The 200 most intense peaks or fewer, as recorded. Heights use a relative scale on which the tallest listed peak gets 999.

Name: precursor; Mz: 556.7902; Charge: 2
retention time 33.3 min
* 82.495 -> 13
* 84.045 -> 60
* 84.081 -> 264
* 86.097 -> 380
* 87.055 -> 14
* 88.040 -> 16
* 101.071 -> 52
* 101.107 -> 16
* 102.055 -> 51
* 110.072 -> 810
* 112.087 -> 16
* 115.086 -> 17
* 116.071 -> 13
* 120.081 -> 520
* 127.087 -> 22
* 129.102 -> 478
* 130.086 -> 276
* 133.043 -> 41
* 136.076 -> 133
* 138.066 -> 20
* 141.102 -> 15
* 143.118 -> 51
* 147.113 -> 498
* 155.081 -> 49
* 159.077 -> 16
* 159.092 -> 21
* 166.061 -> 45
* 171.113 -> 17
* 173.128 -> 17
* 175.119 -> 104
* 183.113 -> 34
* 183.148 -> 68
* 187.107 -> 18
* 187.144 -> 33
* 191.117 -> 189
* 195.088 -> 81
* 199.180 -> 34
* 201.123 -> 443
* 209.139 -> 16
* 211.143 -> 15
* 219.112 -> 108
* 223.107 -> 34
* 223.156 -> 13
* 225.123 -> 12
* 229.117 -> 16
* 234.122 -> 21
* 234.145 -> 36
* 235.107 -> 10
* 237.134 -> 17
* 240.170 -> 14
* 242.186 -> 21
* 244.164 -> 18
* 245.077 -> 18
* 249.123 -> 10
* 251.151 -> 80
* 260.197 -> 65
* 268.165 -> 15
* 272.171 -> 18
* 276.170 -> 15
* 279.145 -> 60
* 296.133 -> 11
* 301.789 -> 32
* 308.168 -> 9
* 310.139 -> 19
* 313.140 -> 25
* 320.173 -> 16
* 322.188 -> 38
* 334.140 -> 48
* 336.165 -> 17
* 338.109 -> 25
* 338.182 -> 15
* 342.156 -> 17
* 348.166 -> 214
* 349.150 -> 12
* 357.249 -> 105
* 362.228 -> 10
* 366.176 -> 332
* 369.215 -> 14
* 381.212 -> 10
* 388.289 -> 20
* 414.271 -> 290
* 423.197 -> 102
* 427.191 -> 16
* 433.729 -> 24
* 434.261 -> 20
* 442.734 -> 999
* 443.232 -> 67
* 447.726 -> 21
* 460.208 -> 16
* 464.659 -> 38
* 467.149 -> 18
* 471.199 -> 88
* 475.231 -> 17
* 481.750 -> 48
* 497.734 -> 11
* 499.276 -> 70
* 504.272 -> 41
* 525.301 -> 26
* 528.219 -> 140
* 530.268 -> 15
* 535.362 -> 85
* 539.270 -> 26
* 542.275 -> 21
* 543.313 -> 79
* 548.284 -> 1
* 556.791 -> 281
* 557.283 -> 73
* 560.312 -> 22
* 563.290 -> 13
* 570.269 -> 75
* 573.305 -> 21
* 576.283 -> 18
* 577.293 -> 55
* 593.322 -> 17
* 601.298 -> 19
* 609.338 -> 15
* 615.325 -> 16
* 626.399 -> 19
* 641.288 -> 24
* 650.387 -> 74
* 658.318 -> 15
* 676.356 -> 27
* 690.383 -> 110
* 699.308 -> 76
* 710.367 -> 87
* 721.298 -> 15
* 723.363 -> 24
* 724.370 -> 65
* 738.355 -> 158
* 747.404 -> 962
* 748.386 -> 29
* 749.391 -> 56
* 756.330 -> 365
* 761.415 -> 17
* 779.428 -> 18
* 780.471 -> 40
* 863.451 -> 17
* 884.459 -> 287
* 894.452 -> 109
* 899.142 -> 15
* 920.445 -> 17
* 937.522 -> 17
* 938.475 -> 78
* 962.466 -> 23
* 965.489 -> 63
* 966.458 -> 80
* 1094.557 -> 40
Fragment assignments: imm E-H2O 84.045, imm K-NH3 84.081, imm L/I 86.097, a1 88.040, imm K 101.107, imm E 102.055, imm H 110.072, imm F 120.081, internal GP-CO 127.087, y1-H2O 129.102, y1-NH3 130.086, y1 147.113, internal GP 155.081, internal PI-CO 183.148, internal HG 195.088, a2 201.123, internal PI 211.143, internal IH-CO 223.156, b2 229.117, y2-H2O 242.186, internal IH 251.151, y2 260.197, internal GPI 268.165, internal GFE 334.140, a3 338.182, internal HGF 342.156, b3-H2O 348.166, y3 357.249, b3 366.176, y4 414.271, b4 423.197, b8++ 427.191, y8-H2O++ 433.729, y8++ 442.734, y8++ 13C 443.232, internal HGFE 471.199, y9++ 499.276, y5-H2O 525.301, a5 542.275, y5 543.313, parent++ 556.791, b5 570.269, y6 690.383, b6 699.308, y7 747.404, b7 756.330, y8 884.459
Top candidate: DIHGFEGPIK
Probability: 99%
Share of listed intensity explained: 72%
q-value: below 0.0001
Organism: Sordaria macrospora
Measured neutral mass: 1111.566 Da

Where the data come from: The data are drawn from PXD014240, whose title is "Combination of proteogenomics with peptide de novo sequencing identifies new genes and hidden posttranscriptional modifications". The sample derives from Sordaria macrospora. Conditions of this sample: strain: R19027 (wild type); genotype: wild type; genome: PRJNA391581; material: mycelium; time: 7 days; medium: BMM liquid medium; method: trypsin digestion, pH 8. Proteins were proteolysed with trypsin.